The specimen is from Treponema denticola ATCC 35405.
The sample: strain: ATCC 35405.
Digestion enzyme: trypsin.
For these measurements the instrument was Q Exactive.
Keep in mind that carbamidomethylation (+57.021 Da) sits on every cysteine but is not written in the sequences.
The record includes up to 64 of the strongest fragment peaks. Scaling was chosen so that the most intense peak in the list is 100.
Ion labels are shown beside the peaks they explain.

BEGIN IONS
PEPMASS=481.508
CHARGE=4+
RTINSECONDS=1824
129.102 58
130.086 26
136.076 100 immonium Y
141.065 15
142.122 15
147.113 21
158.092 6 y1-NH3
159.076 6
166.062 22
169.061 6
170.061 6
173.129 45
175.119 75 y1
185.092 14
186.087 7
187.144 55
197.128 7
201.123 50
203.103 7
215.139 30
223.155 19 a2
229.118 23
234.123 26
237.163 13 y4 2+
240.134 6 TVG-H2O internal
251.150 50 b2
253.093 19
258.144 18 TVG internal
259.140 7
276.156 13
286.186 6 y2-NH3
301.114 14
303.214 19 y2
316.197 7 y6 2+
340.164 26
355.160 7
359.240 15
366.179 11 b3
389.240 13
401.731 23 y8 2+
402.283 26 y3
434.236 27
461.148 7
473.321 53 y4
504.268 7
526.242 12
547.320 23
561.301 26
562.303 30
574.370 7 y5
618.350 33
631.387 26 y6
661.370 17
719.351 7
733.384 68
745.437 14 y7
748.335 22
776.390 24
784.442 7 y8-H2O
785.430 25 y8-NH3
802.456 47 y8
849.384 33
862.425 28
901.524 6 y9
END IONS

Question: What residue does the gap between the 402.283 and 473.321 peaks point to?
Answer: The gap comes to 71.038. The residue that fits is alanine (A), residue mass 71.037.

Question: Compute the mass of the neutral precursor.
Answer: Mass (neutral) 1922.003 Da, computed as (m/z − 1.00728) × 4.

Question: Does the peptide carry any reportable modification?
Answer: Modifications to report: none.

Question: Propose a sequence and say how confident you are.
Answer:
1. LHDKYYTTVGNGTAVKR, 99%
Probably co-isolated: VEDALSATR/2 at m/z 481.25, with 229.118 = b2; 434.236 = y4; 547.320 = y5; 733.384 = y7; 862.425 = y8